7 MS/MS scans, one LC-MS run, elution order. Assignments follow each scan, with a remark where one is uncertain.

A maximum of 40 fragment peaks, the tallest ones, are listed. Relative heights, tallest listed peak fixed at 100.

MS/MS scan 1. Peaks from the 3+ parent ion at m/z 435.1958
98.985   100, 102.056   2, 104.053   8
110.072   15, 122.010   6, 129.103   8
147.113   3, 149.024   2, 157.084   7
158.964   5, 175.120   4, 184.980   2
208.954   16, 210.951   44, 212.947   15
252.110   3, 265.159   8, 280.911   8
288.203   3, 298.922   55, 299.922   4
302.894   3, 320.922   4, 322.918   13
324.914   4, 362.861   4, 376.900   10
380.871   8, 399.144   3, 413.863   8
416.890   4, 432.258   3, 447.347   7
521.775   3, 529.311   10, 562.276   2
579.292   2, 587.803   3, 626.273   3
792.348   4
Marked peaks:
175.12 y1
432.26 y3
529.31 y4
265.16 y4(2+)
792.35 y7
252.11 b2
399.14 b3
626.27 b6
562.28 b6-CH4SO
413.86 parent-CH4SO(3+)
102.06 immonium E
104.05 immonium M
110.07 immonium H
Proposed sequence: HNM[+15.9949]LGGC[+45.9877]PKER - 90%

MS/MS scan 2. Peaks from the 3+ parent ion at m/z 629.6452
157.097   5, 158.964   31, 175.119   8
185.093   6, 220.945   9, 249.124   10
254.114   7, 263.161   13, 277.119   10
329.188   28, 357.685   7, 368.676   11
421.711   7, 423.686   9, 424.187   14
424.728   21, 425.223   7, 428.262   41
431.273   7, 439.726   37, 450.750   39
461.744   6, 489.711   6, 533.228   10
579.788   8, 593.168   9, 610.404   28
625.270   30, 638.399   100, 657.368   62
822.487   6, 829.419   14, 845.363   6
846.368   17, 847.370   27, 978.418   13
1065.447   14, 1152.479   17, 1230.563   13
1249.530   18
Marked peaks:
175.12 y1
431.27 y3
657.37 y5
329.19 y5(2+)
829.42 y7
978.42 y8
489.71 y8(2+)
1065.45 y9
533.23 y9(2+)
1152.48 y10
1249.53 y11
625.27 y11(2+)
428.26 b4
263.16 b5(2+)
638.40 b6
822.49 b8
1230.56 b12
610.40 a6
157.10 internal PS-CO
185.09 internal PS
593.17 internal PSSC[+45.9877]GD
Proposed sequence: RLSAPLPSSC[+45.9877]GDPEKQR - 90%

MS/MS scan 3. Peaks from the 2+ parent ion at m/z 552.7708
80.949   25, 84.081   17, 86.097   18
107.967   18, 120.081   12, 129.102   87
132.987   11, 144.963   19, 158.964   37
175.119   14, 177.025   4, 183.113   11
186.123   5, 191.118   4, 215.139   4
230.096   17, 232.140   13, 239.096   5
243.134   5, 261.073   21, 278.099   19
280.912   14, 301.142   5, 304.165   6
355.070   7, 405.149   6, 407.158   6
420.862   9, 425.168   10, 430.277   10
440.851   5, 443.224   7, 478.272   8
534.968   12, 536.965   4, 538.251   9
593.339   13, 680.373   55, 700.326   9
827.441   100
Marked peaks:
175.12 y1
430.28 y4
593.34 y5
680.37 y6
827.44 y7
478.27 y8(2+)
278.10 b2
425.17 b3
261.07 b2-NH3
407.16 b3-H2O
84.08 immonium K-NH3
86.10 immonium L/I
120.08 immonium F
Proposed sequence: C[+45.9877]KFSYALAR - 90%

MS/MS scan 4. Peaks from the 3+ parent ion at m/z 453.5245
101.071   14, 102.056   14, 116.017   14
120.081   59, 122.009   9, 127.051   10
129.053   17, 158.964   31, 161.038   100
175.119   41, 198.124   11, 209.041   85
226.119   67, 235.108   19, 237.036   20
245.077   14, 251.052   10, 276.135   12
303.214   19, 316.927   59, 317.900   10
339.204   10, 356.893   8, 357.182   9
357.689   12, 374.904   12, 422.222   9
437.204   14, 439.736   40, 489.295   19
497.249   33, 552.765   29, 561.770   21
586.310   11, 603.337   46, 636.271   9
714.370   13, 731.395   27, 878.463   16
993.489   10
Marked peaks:
175.12 y1
303.21 y2
489.30 y3
603.34 y4
731.40 y5
878.46 y6
439.74 y6(2+)
993.49 y7
497.25 y7(2+)
561.77 y8(2+)
636.27 y9(2+)
237.04 b2
586.31 y4-NH3
714.37 y5-NH3
357.69 y5-NH3(2+)
552.77 y8-H2O(2+)
209.04 a2
245.08 internal ED
276.14 internal FQ
101.07 immonium Q
102.06 immonium E
120.08 immonium F
Proposed sequence: SC[+45.9877]EDFQNWKR - 90%

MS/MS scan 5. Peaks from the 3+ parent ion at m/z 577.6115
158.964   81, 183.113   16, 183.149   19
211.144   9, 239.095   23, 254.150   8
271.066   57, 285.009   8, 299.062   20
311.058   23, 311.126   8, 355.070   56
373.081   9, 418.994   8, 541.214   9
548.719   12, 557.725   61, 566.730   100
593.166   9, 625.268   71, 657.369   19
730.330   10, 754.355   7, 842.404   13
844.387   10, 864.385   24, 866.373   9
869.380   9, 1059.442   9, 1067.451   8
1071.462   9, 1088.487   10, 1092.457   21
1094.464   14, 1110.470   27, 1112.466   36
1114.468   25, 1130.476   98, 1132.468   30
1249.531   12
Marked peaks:
657.37 y5
1249.53 y11
625.27 y11(2+)
730.33 y13(2+)
183.11 b2-H2O
254.15 b3-H2O
Proposed sequence: LSAPLPSSC[+45.9877]GDPEKQR - 60%

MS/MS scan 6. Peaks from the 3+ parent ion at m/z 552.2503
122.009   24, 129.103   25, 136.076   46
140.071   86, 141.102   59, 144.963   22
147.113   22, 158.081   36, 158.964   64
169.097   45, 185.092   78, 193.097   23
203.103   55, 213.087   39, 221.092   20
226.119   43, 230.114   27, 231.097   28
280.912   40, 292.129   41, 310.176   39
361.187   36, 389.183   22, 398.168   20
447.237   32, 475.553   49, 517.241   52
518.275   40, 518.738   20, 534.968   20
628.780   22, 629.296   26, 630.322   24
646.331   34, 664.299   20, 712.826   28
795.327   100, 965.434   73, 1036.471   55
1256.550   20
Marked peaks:
147.11 y1
310.18 y2
447.24 y3
518.28 y4
646.33 y5
795.33 y6
398.17 y6(2+)
965.43 y8
1036.47 y9
518.74 y9(2+)
1256.55 y11
628.78 y11(2+)
664.30 y12(2+)
712.83 y13(2+)
475.55 y13(3+)
231.10 b2
129.10 y1-H2O
213.09 b2-H2O
203.10 a2
141.10 internal PA-CO
169.10 internal PA
193.10 internal GY-CO
221.09 internal GY
226.12 internal PAG
292.13 internal AGY
389.18 internal PAGY
517.24 internal PAGYAG
136.08 immonium Y
Proposed sequence: ETPAGYAGLC[+45.9877]QAHYK - 90%

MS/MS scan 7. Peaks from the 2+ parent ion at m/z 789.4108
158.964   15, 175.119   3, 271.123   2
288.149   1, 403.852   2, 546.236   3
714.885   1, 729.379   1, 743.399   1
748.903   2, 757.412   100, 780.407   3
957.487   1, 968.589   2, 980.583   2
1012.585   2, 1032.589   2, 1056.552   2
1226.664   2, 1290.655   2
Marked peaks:
175.12 y1
1032.59 y9
288.15 b2
546.24 b4
957.49 b8
1056.55 b9
968.59 y9-CH4SO
714.89 y12-H2O(2+)
271.12 b2-NH3
757.41 parent-CH4SO(2+)
780.41 parent-H2O(2+)
Proposed sequence: MREEGLQLVSM(+15.99)IR - 90%
Elemental formula: C65H116N20O21S2
Precursor error: +0.3 ppm
Cleavages seen: 5 of 12

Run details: Organism(s): Homo sapiens. Peptides were generated by digestion with trypsin. Data were collected with HCD fragmentation on Q Exactive.